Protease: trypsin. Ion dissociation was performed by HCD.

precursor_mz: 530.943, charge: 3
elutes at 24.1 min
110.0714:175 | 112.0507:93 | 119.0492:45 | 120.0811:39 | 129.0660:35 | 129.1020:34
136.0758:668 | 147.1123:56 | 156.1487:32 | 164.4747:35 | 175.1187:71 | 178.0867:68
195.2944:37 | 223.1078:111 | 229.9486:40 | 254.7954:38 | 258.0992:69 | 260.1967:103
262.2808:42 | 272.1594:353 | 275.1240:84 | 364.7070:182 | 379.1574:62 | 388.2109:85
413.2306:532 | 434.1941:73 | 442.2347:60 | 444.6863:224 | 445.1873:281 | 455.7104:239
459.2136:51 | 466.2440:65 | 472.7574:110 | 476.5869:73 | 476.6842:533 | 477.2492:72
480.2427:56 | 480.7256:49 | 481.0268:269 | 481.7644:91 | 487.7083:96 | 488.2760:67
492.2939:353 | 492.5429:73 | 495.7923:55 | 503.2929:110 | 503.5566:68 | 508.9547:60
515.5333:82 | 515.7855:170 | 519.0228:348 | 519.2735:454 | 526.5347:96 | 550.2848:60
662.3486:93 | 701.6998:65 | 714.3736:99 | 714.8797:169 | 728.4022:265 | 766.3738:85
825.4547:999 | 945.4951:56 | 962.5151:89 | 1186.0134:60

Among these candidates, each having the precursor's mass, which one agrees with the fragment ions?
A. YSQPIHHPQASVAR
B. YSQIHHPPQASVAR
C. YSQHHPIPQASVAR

Answer: B, YSQIHHPPQASVAR. Counting the matched b and y ions gives 6 for A, 12 for B and 6 for C.

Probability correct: 0.99
Identified fragments: imm H 110.0714 | imm Y 136.0758 | y1 175.1187 | a2 223.1078 | internal-HH 275.1240 | y7++ 364.7070 | b3 379.1574 | internal-IHH 388.2109 | y8++ 413.2306 | y9-H2O++ 472.7574 | y13+++ 476.5869 | y9++ 481.7644 | y5 503.2929 | y10++ 550.2848 | y12-NH3++ 662.3486 | y13++ 714.3736 | y13++ iso1 714.8797 | y7 728.4022 | b6 766.3738 | y8 825.4547 | y9-NH3 945.4951 | y9 962.5151